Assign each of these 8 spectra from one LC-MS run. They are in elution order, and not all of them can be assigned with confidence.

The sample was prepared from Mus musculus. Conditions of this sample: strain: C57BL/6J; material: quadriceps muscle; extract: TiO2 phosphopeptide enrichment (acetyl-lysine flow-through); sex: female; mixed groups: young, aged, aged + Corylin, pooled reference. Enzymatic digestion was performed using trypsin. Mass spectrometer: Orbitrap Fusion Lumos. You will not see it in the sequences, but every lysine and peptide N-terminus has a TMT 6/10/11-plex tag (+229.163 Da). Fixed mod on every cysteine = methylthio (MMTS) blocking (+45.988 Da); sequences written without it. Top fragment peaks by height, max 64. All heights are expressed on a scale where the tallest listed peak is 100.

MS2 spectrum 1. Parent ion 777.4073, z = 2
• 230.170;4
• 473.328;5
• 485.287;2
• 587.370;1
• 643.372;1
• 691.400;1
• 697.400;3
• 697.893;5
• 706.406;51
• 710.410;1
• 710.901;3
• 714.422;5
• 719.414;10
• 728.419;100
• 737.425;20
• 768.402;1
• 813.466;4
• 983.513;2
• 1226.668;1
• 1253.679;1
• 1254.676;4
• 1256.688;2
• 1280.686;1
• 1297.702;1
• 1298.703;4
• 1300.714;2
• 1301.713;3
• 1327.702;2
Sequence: S(+79.97)TSRPENPK
Confidence: tentative
Lower-ranked matches: STS(+79.97)RPENPK [speculative]; ST(+79.97)SRPENPK [speculative]
Species: Mus musculus
Ions assigned for the first candidate:
• 230.170;4 (whole tag)
• 473.328;5 (y2)
• 485.287;2 (y6++)
• 587.370;1 (y3)
• 643.372;1 (b4-H3PO4)
• 691.400;1 (n/a)
• 697.400;3 (n/a)
• 697.893;5 (n/a)
• 706.406;51 (n/a)
• 710.410;1 (n/a)
• 710.901;3 (n/a)
• 714.422;5 (n/a)
• 719.414;10 (n/a)
• 728.419;100 (parent-H3PO4++)
• 737.425;20 (n/a)
• 768.402;1 (parent-H2O++)
• 813.466;4 (y5)
• 983.513;2 (b7-H3PO4)
• 1226.668;1 (n/a)
• 1253.679;1 (n/a)
• 1254.676;4 (n/a)
• 1256.688;2 (n/a)
• 1280.686;1 (n/a)
• 1297.702;1 (n/a)
• 1298.703;4 (n/a)
• 1300.714;2 (n/a)
• 1301.713;3 (n/a)
• 1327.702;2 (n/a)

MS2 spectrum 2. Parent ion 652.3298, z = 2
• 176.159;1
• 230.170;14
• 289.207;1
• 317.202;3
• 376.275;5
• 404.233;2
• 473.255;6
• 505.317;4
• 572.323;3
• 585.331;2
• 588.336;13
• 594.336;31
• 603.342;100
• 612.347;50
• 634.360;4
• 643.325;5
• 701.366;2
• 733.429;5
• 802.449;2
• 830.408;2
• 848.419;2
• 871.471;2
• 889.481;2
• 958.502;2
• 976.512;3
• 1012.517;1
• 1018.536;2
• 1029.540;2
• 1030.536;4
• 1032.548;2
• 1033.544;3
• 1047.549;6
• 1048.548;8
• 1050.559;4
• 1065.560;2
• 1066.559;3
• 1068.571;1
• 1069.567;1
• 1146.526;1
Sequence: SSS(+79.97)VEEK
Confidence: firm
Lower-ranked matches: none
Monoisotopic mass: 1302.6474 Da | Error: -1.8 ppm | Bonds covered: 6 of 6
Ions assigned:
• 176.159;1 (n/a)
• 230.170;14 (whole tag)
• 289.207;1 (a1)
• 317.202;3 (b1)
• 376.275;5 (y1)
• 404.233;2 (b2)
• 473.255;6 (b3-H3PO4)
• 505.317;4 (y2)
• 572.323;3 (b4-H3PO4)
• 585.331;2 (n/a)
• 588.336;13 (n/a)
• 594.336;31 (n/a)
• 603.342;100 (parent-H3PO4++)
• 612.347;50 (n/a)
• 634.360;4 (y3)
• 643.325;5 (parent-H2O++)
• 701.366;2 (b5-H3PO4)
• 733.429;5 (y4)
• 802.449;2 (y5-H3PO4)
• 830.408;2 (b6-H3PO4)
• 848.419;2 (n/a)
• 871.471;2 (n/a)
• 889.481;2 (y6-H3PO4)
• 958.502;2 (n/a)
• 976.512;3 (n/a)
• 1012.517;1 (n/a)
• 1018.536;2 (n/a)
• 1029.540;2 (n/a)
• 1030.536;4 (n/a)
• 1032.548;2 (n/a)
• 1033.544;3 (n/a)
• 1047.549;6 (n/a)
• 1048.548;8 (n/a)
• 1050.559;4 (n/a)
• 1065.560;2 (n/a)
• 1066.559;3 (n/a)
• 1068.571;1 (n/a)
• 1069.567;1 (n/a)
• 1146.526;1 (n/a)

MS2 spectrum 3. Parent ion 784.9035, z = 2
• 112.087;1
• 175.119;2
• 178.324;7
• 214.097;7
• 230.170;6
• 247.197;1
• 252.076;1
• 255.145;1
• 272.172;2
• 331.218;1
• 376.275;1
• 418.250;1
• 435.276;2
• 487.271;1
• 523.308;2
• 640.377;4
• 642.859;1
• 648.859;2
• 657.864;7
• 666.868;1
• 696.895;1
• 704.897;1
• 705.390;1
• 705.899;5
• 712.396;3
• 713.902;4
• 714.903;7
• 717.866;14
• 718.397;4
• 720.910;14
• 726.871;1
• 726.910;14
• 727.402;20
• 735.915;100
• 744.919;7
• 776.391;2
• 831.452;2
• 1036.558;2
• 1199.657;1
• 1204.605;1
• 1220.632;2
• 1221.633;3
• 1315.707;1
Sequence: TSS(+79.97)TSRPASLPR
Confidence: tentative
Lower-ranked matches: TSSTS(+79.97)RPASLPR [speculative]; TSST(+79.97)SRPASLPR [speculative]
Species: Mus musculus
Ions assigned for the first candidate:
• 112.087;1 (imm(R-NH3))
• 175.119;2 (y1)
• 178.324;7 (n/a)
• 214.097;7 (n/a)
• 230.170;6 (whole tag)
• 247.197;1 (n/a)
• 252.076;1 (n/a)
• 255.145;1 (y2-NH3)
• 272.172;2 (y2)
• 331.218;1 (b1)
• 376.275;1 (n/a)
• 418.250;1 (b2)
• 435.276;2 (n/a)
• 487.271;1 (b3-H3PO4)
• 523.308;2 (n/a)
• 640.377;4 (y6)
• 642.859;1 (n/a)
• 648.859;2 (b11-H3PO4++)
• 657.864;7 (n/a)
• 666.868;1 (n/a)
• 696.895;1 (n/a)
• 704.897;1 (n/a)
• 705.390;1 (n/a)
• 705.899;5 (n/a)
• 712.396;3 (n/a)
• 713.902;4 (n/a)
• 714.903;7 (n/a)
• 717.866;14 (n/a)
• 718.397;4 (n/a)
• 720.910;14 (n/a)
• 726.871;1 (n/a)
• 726.910;14 (n/a)
• 727.402;20 (n/a)
• 735.915;100 (parent-H3PO4++)
• 744.919;7 (n/a)
• 776.391;2 (parent-NH3++)
• 831.452;2 (b6-H3PO4)
• 1036.558;2 (n/a)
• 1199.657;1 (b10-H3PO4)
• 1204.605;1 (n/a)
• 1220.632;2 (n/a)
• 1221.633;3 (n/a)
• 1315.707;1 (n/a)

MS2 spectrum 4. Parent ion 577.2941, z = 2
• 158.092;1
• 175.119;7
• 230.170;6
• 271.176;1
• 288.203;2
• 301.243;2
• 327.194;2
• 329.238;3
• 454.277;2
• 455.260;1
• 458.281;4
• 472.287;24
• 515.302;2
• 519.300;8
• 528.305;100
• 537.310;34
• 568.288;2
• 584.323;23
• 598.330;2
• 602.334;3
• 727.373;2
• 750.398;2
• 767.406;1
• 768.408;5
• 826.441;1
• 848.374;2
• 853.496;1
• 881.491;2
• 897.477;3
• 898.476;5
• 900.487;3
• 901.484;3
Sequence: VEGS(+79.97)PSLR
Confidence: firm
Lower-ranked matches: none
Monoisotopic mass: 1152.5743 Da | Error: -0.6 ppm | Bonds covered: 6 of 7 | Species: Mus musculus
Ions assigned:
• 158.092;1 (y1-NH3)
• 175.119;7 (y1)
• 230.170;6 (whole tag)
• 271.176;1 (y2-NH3)
• 288.203;2 (y2)
• 301.243;2 (a1)
• 327.194;2 (n/a)
• 329.238;3 (b1)
• 454.277;2 (y4-H2O)
• 455.260;1 (y4-NH3)
• 458.281;4 (b2)
• 472.287;24 (y4)
• 515.302;2 (b3)
• 519.300;8 (n/a)
• 528.305;100 (parent-H3PO4++)
• 537.310;34 (n/a)
• 568.288;2 (parent-H2O++)
• 584.323;23 (b4-H3PO4)
• 598.330;2 (y6-H3PO4)
• 602.334;3 (n/a)
• 727.373;2 (y7-H3PO4)
• 750.398;2 (n/a)
• 767.406;1 (n/a)
• 768.408;5 (b6-H3PO4)
• 826.441;1 (n/a)
• 848.374;2 (b6-H2O)
• 853.496;1 (n/a)
• 881.491;2 (b7-H3PO4)
• 897.477;3 (n/a)
• 898.476;5 (n/a)
• 900.487;3 (n/a)
• 901.484;3 (n/a)

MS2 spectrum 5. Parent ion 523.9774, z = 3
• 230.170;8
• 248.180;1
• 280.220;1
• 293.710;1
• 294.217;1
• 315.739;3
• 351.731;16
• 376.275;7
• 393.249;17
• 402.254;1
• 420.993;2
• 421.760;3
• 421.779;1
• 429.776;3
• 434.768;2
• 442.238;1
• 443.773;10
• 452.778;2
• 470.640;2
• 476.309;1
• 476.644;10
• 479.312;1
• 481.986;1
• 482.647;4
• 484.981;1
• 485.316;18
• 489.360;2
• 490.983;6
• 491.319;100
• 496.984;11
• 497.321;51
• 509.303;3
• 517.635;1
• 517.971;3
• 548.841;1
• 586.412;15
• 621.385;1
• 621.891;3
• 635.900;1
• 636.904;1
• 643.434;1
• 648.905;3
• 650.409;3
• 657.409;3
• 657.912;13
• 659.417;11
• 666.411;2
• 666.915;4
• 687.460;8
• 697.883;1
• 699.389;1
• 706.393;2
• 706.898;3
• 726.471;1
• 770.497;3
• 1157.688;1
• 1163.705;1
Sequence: KDT(+79.97)TPIK
Confidence: firm
Lower-ranked matches: none
Monoisotopic mass: 1568.9147 Da | Error: -2.8 ppm | Bonds covered: 6 of 6 | Species: Mus musculus
Ions assigned:
• 230.170;8 (whole tag)
• 248.180;1 (n/a)
• 280.220;1 (n/a)
• 293.710;1 (y3++)
• 294.217;1 (b1++)
• 315.739;3 (n/a)
• 351.731;16 (b2++)
• 376.275;7 (y1)
• 393.249;17 (b3-H3PO4++)
• 402.254;1 (n/a)
• 420.993;2 (n/a)
• 421.760;3 (n/a)
• 421.779;1 (n/a)
• 429.776;3 (n/a)
• 434.768;2 (n/a)
• 442.238;1 (b3++)
• 443.773;10 (b4-H3PO4++)
• 452.778;2 (n/a)
• 470.640;2 (n/a)
• 476.309;1 (n/a)
• 476.644;10 (n/a)
• 479.312;1 (n/a)
• 481.986;1 (n/a)
• 482.647;4 (n/a)
• 484.981;1 (n/a)
• 485.316;18 (n/a)
• 489.360;2 (y2)
• 490.983;6 (n/a)
• 491.319;100 (parent-H3PO4+++)
• 496.984;11 (n/a)
• 497.321;51 (n/a)
• 509.303;3 (n/a)
• 517.635;1 (n/a)
• 517.971;3 (parent-H2O+++)
• 548.841;1 (b6-H3PO4++)
• 586.412;15 (y3)
• 621.385;1 (n/a)
• 621.891;3 (n/a)
• 635.900;1 (n/a)
• 636.904;1 (n/a)
• 643.434;1 (n/a)
• 648.905;3 (n/a)
• 650.409;3 (n/a)
• 657.409;3 (n/a)
• 657.912;13 (n/a)
• 659.417;11 (n/a)
• 666.411;2 (n/a)
• 666.915;4 (n/a)
• 687.460;8 (y4)
• 697.883;1 (n/a)
• 699.389;1 (n/a)
• 706.393;2 (n/a)
• 706.898;3 (n/a)
• 726.471;1 (n/a)
• 770.497;3 (y5-H3PO4)
• 1157.688;1 (n/a)
• 1163.705;1 (n/a)

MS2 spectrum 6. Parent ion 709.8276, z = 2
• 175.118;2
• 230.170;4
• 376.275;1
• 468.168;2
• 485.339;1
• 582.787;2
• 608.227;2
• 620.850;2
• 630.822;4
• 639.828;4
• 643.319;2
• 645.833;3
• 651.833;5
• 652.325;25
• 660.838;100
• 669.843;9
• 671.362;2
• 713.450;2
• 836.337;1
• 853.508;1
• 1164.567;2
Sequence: VRVEAS(+79.97)GCSR
Confidence: good
Lower-ranked matches: none
Monoisotopic mass: 1417.6410 Da | Error: -0.3 ppm | Bonds covered: 4 of 9 | Species: Mus musculus
Ions assigned:
• 175.118;2 (y1)
• 230.170;4 (whole tag)
• 376.275;1 (n/a)
• 468.168;2 (y4)
• 485.339;1 (b2)
• 582.787;2 (n/a)
• 608.227;2 (y6-H3PO4)
• 620.850;2 (n/a)
• 630.822;4 (n/a)
• 639.828;4 (n/a)
• 643.319;2 (n/a)
• 645.833;3 (n/a)
• 651.833;5 (n/a)
• 652.325;25 (n/a)
• 660.838;100 (parent-H3PO4++)
• 669.843;9 (n/a)
• 671.362;2 (n/a)
• 713.450;2 (b4)
• 836.337;1 (y8-H3PO4)
• 853.508;1 (b6-H3PO4)
• 1164.567;2 (n/a)

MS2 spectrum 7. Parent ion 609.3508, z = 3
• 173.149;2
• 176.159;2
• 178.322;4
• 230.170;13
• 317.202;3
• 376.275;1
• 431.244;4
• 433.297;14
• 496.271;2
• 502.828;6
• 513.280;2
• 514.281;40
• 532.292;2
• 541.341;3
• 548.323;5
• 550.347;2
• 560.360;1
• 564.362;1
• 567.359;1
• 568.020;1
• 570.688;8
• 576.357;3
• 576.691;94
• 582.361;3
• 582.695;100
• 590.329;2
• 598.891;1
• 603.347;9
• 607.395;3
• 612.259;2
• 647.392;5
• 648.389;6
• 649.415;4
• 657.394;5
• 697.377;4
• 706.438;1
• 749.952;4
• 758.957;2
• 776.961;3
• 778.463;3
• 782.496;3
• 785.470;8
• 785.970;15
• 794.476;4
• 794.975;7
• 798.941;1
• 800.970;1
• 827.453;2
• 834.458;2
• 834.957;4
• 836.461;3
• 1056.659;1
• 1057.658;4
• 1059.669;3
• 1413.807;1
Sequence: SNT(+79.97)PIKVDGK
Confidence: firm
Lower-ranked matches: none
Monoisotopic mass: 1825.0319 Da | Error: -0.7 ppm | Bonds covered: 8 of 9
Ions assigned:
• 173.149;2 (n/a)
• 176.159;2 (n/a)
• 178.322;4 (n/a)
• 230.170;13 (whole tag)
• 317.202;3 (b1)
• 376.275;1 (y1)
• 431.244;4 (b2)
• 433.297;14 (y2)
• 496.271;2 (n/a)
• 502.828;6 (y5++)
• 513.280;2 (n/a)
• 514.281;40 (b3-H3PO4)
• 532.292;2 (n/a)
• 541.341;3 (b6-H3PO4++)
• 548.323;5 (y3)
• 550.347;2 (n/a)
• 560.360;1 (n/a)
• 564.362;1 (n/a)
• 567.359;1 (n/a)
• 568.020;1 (n/a)
• 570.688;8 (n/a)
• 576.357;3 (n/a)
• 576.691;94 (parent-H3PO4+++)
• 582.361;3 (n/a)
• 582.695;100 (n/a)
• 590.329;2 (b6++)
• 598.891;1 (y7-H2O++)
• 603.347;9 (parent-H2O+++)
• 607.395;3 (n/a)
• 612.259;2 (b3)
• 647.392;5 (y4)
• 648.389;6 (b8-H3PO4++)
• 649.415;4 (y8-H3PO4++)
• 657.394;5 (n/a)
• 697.377;4 (b8++)
• 706.438;1 (y9-H3PO4++)
• 749.952;4 (n/a)
• 758.957;2 (n/a)
• 776.961;3 (n/a)
• 778.463;3 (n/a)
• 782.496;3 (internal-PIKVD)
• 785.470;8 (n/a)
• 785.970;15 (n/a)
• 794.476;4 (n/a)
• 794.975;7 (n/a)
• 798.941;1 (n/a)
• 800.970;1 (n/a)
• 827.453;2 (n/a)
• 834.458;2 (n/a)
• 834.957;4 (n/a)
• 836.461;3 (n/a)
• 1056.659;1 (n/a)
• 1057.658;4 (n/a)
• 1059.669;3 (n/a)
• 1413.807;1 (n/a)

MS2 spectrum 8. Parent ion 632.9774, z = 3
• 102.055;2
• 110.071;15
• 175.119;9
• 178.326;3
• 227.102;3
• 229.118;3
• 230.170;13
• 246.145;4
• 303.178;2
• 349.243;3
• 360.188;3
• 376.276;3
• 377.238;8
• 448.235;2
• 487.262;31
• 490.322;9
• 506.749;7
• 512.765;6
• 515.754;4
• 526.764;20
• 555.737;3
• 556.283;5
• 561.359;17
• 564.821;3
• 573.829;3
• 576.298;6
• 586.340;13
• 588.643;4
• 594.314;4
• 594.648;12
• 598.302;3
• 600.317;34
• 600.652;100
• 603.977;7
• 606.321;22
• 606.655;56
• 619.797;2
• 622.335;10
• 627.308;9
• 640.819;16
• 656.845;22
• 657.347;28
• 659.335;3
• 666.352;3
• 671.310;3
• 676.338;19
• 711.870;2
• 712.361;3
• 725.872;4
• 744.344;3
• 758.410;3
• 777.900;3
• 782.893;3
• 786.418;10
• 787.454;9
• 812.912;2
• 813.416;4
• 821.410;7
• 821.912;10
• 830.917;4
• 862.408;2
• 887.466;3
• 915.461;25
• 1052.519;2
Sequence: FLAPEAGGRDS(+79.97)PSGAR
Confidence: firm
Lower-ranked matches: none
Monoisotopic mass: 1895.9094 Da | Error: +0.5 ppm | Bonds covered: 9 of 15 | Species: Mus musculus
Ions assigned:
• 102.055;2 (imm(E))
• 110.071;15 (n/a)
• 175.119;9 (y1)
• 178.326;3 (n/a)
• 227.102;3 (n/a)
• 229.118;3 (n/a)
• 230.170;13 (whole tag)
• 246.145;4 (n/a)
• 303.178;2 (y3)
• 349.243;3 (a1)
• 360.188;3 (n/a)
• 376.276;3 (n/a)
• 377.238;8 (b1)
• 448.235;2 (n/a)
• 487.262;31 (y5)
• 490.322;9 (b2)
• 506.749;7 (y11-H3PO4++)
• 512.765;6 (n/a)
• 515.754;4 (n/a)
• 526.764;20 (n/a)
• 555.737;3 (y11++)
• 556.283;5 (y6-H3PO4)
• 561.359;17 (b3)
• 564.821;3 (b9++)
• 573.829;3 (n/a)
• 576.298;6 (n/a)
• 586.340;13 (n/a)
• 588.643;4 (n/a)
• 594.314;4 (n/a)
• 594.648;12 (n/a)
• 598.302;3 (n/a)
• 600.317;34 (parent-H3PO4+++)
• 600.652;100 (n/a)
• 603.977;7 (n/a)
• 606.321;22 (n/a)
• 606.655;56 (n/a)
• 619.797;2 (y13-H3PO4++)
• 622.335;10 (b10++)
• 627.308;9 (n/a)
• 640.819;16 (n/a)
• 656.845;22 (b11-H3PO4++)
• 657.347;28 (b11-H3PO4++ 13C)
• 659.335;3 (n/a)
• 666.352;3 (n/a)
• 671.310;3 (y7-H3PO4)
• 676.338;19 (n/a)
• 711.870;2 (n/a)
• 712.361;3 (n/a)
• 725.872;4 (n/a)
• 744.344;3 (n/a)
• 758.410;3 (n/a)
• 777.900;3 (n/a)
• 782.893;3 (n/a)
• 786.418;10 (n/a)
• 787.454;9 (b5)
• 812.912;2 (b15-H3PO4++)
• 813.416;4 (b15-H3PO4++ 13C)
• 821.410;7 (n/a)
• 821.912;10 (n/a)
• 830.917;4 (n/a)
• 862.408;2 (n/a)
• 887.466;3 (n/a)
• 915.461;25 (n/a)
• 1052.519;2 (n/a)